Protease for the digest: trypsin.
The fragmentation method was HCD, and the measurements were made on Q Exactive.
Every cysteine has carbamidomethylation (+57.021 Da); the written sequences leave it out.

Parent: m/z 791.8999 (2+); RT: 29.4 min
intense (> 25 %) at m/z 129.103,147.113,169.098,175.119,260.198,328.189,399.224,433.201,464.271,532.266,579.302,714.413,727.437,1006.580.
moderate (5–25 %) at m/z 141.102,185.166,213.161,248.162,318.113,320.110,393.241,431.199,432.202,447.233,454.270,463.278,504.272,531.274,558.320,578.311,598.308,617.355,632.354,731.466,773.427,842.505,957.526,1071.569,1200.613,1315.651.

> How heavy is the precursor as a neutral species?
The neutral mass is 1581.785 Da, from (m/z − 1.00728) × 2.

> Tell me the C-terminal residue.
Arginine, symbol R.

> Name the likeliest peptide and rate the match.
- APVDENDKGVFVHR [confident, 99%]

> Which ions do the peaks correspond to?
175.119 (y1), 558.320 (y4), 714.413 (y6), 842.505 (y7), 957.526 (y8), 1071.569 (y9), 1200.613 (y10), 1315.651 (y11), 169.098 (b2), 141.102 (a2)